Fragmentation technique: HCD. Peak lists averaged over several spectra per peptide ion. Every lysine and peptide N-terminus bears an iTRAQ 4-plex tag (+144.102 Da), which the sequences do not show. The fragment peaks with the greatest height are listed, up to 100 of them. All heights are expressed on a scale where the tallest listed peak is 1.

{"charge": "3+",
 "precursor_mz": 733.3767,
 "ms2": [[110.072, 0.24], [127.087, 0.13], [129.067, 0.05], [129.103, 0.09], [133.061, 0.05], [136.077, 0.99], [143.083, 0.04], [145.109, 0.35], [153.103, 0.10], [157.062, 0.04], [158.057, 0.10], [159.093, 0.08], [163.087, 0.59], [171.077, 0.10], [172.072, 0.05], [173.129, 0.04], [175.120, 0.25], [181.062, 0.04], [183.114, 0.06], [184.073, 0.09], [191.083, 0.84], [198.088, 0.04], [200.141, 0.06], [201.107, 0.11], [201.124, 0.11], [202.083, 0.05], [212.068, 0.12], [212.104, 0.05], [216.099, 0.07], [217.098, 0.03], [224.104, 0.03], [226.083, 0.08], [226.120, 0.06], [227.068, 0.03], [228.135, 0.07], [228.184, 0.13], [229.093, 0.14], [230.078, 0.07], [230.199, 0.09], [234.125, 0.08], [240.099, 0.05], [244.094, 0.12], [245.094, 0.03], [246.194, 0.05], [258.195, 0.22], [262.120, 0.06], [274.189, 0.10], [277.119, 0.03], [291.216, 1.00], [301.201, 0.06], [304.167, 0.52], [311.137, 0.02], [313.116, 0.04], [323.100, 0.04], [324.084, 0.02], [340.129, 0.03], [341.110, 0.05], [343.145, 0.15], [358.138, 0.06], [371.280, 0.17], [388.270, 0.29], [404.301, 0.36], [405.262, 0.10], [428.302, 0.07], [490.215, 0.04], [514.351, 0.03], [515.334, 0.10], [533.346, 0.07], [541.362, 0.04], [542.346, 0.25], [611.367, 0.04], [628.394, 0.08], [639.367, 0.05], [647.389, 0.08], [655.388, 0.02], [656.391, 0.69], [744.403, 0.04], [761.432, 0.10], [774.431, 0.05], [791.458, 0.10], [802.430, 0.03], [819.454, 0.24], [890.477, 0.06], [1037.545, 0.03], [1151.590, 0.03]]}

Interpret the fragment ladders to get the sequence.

Precursor (3+) at m/z 733.3767: neutral mass 2197.108 Da.

y series (read from the C-terminus; start 19.018, water plus a proton):
y1 291.216: +272.198 = K(+144.10)
y2 404.301: +113.085 = L/I
y3 533.346: +129.045 = E
y4 647.389: +114.043 = N
y5 761.432: +114.043 = N
y6 890.477: +129.045 = E
y7 1037.545: +147.068 = F
y8 1151.590: +114.045 = N
Step from the final y ion to the whole peptide (MH+): 1046.53 = an open gap

The b ladder begins at 1.007 (a proton) and is read from the N-terminus:
b1 258.195: +257.188 = L/I with the terminal +144.10
b2 371.280: +113.085 = L/I
b3 428.302: +57.022 = G
b4 542.346: +114.044 = N
b5 656.391: +114.045 = N
b6 819.454: +163.063 = Y

b 819.454 plus y 1151.590 differs from the neutral mass plus two protons by 228.08 = a gap consistent with M + P, or N + N

These steps get as far as LLGNNY{228.08}NFENNELK, leaving the gaps open. L is written for L/I.

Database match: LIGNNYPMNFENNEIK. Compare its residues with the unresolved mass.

228.08 = PM (calculated 228.093)
Whole peptide: calculated 2197.108 Da, measured 2197.108.

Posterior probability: 99%
Explained peaks: 291.216 is y1, 404.301 is y2, 533.346 is y3, 647.389 is y4, 761.432 is y5, 890.477 is y6, 1037.545 is y7, 1151.590 is y8, 258.195 is b1, 371.280 is b2, 428.302 is b3, 542.346 is b4, 656.391 is b5, 819.454 is b6, 274.189 is y1-NH3, 515.334 is y3-H2O, 744.403 is y5-NH3, 639.367 is b5-NH3, 802.430 is b6-NH3, 230.199 is a1, 514.351 is a4, 628.394 is a5, 791.458 is a6, 172.072 is GN internal, 216.099 is EN-CO internal, 226.083 is EN-H2O internal, 229.093 is NN internal, 234.125 is NF-CO internal, 244.094 is EN internal, 262.120 is NF internal, 277.119 is FE internal, 340.129 is ENN-H2O internal, 343.145 is PMN internal, 358.138 is ENN internal, 490.215 is PMNF internal, 136.077 is immonium Y, 145.109 is whole tag, 217.098 is EN-CO internal M+1, 245.094 is EN internal M+1